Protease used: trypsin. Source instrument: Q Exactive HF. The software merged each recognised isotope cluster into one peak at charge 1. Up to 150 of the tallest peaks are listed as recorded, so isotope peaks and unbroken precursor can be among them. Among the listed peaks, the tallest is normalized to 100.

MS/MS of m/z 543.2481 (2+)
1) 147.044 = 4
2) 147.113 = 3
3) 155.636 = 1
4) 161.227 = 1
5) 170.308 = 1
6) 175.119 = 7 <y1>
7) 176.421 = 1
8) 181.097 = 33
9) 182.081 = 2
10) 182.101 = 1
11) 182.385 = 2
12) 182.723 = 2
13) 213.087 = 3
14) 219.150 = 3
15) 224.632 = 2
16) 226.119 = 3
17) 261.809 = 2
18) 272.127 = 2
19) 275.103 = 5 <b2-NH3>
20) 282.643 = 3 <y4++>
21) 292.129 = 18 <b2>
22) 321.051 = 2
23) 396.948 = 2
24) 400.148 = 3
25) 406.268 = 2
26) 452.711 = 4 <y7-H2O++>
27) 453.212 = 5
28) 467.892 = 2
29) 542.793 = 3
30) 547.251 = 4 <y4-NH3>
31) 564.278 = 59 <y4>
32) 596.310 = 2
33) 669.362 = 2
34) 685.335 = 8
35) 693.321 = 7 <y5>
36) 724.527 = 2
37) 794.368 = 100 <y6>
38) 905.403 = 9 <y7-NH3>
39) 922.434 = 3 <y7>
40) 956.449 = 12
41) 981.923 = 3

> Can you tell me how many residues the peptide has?
Peptide length = 8 residues.

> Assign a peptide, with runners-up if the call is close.
1) YQTEPYER: 99%

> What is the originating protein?
Peptidyl-prolyl cis-trans isomerase-like 4 (Ppil4, Q9CXG3), residues 461 to 468.